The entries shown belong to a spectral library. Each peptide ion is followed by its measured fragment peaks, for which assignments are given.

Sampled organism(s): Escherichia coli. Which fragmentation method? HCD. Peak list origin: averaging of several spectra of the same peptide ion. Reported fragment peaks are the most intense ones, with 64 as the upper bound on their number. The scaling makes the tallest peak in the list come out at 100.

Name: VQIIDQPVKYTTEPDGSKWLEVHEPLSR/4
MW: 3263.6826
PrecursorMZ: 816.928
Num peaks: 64
117.104 24
120.082 14
129.104 72
136.077 24 imm Y
143.119 11
147.113 10
159.093 8 imm W
169.135 15 int. PV-CO
171.114 16
175.121 23 y1
183.150 9 int. PL-CO
197.130 18 int. PV
199.182 14
211.110 20 b2-NH3
211.145 10 int. PL
215.141 16
226.120 25 int. QP
228.112 8
228.136 100 b2
229.159 19
244.095 10 int. DQ
244.131 20
302.047 9
314.173 9
325.226 8 int. PVK
340.164 11
341.223 22 b3
407.197 15
453.250 9
472.292 41 y4
485.242 8 int. PDGSK
589.310 12
601.336 18 y5
647.317 16
697.381 11 b6
738.393 32 y6
760.402 19 y13-H2O^2+
769.412 11 y13^2+
769.914 13 y13^2+ iso1
792.438 14
807.944 9
837.464 16 y7
857.439 10
859.477 18
866.951 10 y15-NH3^2+
875.459 24 y15^2+
876.446 11
893.792 11
905.529 28
906.521 17
966.510 24 y8
967.499 10 y8 iso1
975.836 11
980.585 33
1013.208 10 y26^3+
1041.022 10 y18^2+
1079.605 20 y9
1080.588 14
1122.564 18 y19^2+
1186.598 11 y20^2+
1247.649 9 y10-H2O
1265.680 19 y10
1284.653 10 y22^2+
1285.192 9
P(correct): 99%